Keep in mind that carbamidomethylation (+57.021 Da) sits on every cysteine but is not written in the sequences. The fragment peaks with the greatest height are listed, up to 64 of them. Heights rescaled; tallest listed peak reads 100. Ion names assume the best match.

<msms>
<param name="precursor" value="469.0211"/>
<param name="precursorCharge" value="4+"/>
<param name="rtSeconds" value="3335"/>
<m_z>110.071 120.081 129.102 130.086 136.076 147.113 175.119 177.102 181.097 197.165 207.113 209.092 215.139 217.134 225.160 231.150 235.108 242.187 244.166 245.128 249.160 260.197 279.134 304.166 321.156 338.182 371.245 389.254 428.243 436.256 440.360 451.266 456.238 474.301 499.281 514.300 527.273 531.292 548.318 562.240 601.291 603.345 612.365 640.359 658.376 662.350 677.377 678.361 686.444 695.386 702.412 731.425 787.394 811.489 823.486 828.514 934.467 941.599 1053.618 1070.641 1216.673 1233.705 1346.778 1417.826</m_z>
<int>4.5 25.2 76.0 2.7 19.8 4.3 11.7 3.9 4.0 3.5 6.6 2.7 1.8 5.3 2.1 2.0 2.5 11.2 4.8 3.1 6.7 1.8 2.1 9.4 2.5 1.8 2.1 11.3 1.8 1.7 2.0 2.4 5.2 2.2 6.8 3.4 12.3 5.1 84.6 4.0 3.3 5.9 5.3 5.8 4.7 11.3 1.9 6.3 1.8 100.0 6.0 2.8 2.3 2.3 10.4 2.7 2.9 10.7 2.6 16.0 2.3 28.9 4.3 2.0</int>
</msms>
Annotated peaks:
ion	m/z
y1	175.119
y6	828.514
y7	941.599
y8	1070.641
y9	1233.705
y10	1346.778
y11	1417.826
b4	456.238
b5	527.273
b6	640.359
y6-NH3	811.489
y8-NH3	1053.618
y9-NH3	1216.673
a4	428.243
a5	499.281
a6	612.365
immonium Y	136.076
Candidates:
1) RPMAAIYEIIRQQKR	0.99
PTMs: none | Chemical formula: C82H141N27O21S | Calculated mass: 1872.0516 Da | Backbone bonds with an ion: 7 of 14 | Neutral mass: 1872.055 Da | Residues whose order the peaks leave open: R1-A4, I10-K14
Probable co-eluting peptide: LKFPLYR (2+, m/z 468.79): b2 242.187, y2 338.182, b3 389.254, y3 451.266, y4 548.318, y5 695.386, y6 823.486

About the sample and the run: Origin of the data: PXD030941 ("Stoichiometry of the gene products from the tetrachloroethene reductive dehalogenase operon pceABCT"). The protein sample was treated with trypsin for digestion. The spectra were recorded on Orbitrap Exploris 480.